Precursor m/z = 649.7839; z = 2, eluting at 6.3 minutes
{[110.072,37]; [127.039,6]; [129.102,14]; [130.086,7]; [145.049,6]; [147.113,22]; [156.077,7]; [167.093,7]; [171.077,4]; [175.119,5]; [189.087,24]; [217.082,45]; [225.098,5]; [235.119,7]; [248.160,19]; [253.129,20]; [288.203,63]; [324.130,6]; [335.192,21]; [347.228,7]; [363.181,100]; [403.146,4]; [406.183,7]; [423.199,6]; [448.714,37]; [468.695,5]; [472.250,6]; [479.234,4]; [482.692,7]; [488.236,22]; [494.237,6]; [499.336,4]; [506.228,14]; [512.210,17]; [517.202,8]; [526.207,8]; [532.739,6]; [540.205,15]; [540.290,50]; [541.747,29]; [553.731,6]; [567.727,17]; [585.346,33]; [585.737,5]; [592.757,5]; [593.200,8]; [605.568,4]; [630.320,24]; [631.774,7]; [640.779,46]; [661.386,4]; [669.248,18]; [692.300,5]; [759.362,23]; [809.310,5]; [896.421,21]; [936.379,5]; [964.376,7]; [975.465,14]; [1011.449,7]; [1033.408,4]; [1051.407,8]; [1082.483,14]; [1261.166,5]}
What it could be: {"SEADHEGTHSTK": 0.99}
Modified residues: none; Elemental formula: C51H79N17O23; Monoisotopic mass: 1297.5535 Da; Matched intensity: 56%; Backbone bonds with an ion: 9 of 11; Protein: Fibrinogen alpha chain (FGA, P02671); Species: Homo sapiens
Labelled peaks:
  640.779 p-H2O++
  217.082 b2
  110.072 immonium H
  448.714 y8++
  541.747 y10++
  189.087 a2
  630.320 y6
  759.362 y7
  147.113 y1
  335.192 y3
  896.421 y8
  248.160 y2
  669.248 b6
  567.727 b11-H2O++
  512.210 a5
  540.205 b5
  1082.483 y10
  506.228 y9++
  129.102 y1-H2O
  526.207 b10++
  517.202 b10-H2O++
  1051.407 b10
  482.692 b9++
  964.376 b9
  130.086 y1-NH3
  1011.449 y9
  324.130 int ADH
  532.739 y10-H2O++
  472.250 y4
  809.310 b8-H2O
  225.098 int HS
  936.379 a9
  403.146 b4

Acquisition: organism=Homo sapiens. Sample conditions: material: blood plasma. Fragmentation used: HCD.